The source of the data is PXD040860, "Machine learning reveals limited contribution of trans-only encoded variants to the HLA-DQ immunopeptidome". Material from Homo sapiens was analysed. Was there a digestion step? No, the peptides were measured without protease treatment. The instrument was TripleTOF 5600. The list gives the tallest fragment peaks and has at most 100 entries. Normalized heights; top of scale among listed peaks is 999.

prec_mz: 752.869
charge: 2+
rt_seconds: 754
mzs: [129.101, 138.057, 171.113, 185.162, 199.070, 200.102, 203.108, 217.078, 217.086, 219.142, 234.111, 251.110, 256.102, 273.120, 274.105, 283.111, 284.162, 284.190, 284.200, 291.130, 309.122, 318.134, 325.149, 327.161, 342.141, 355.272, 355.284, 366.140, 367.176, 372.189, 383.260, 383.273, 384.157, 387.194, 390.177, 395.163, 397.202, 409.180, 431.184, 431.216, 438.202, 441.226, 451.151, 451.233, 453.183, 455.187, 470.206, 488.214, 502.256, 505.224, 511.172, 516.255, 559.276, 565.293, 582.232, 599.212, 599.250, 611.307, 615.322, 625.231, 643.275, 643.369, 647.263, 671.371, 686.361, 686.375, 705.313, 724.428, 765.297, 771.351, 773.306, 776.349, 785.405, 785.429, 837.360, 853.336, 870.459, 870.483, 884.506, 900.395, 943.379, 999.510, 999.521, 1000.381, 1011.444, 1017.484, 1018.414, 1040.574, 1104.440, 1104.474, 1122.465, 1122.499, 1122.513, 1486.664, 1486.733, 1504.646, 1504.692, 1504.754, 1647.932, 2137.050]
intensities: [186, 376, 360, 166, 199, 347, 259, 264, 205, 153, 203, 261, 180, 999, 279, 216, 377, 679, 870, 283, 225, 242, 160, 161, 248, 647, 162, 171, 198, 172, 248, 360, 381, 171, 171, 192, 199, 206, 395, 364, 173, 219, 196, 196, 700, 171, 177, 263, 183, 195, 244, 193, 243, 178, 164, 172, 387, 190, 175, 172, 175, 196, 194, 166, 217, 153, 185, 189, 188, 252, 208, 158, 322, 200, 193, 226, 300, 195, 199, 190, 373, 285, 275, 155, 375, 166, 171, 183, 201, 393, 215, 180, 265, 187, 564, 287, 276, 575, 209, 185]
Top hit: LGLVSGGSAQESQGNT (confidence 99%)
Formula: C60H101N19O26
Calculated mass: 1503.7165 Da
Matched intensity: 20%
Protein: Adenosine receptor A2a (ADORA2A, P29274)
Position in protein: 363-378
Annotation: 171.113 [b2] | 234.111 [y2] | 273.120 [y3-H2O] | 274.105 [y3-NH3] | 284.200 [b3] | 291.130 [y3] | 355.272 [a4] | 383.260 [b4] | 488.214 [y5-H2O] | 671.371 [b8] | 870.459 [b10] | 999.510 [b11] | 1018.414 [y11-NH3] | 1122.465 [y12]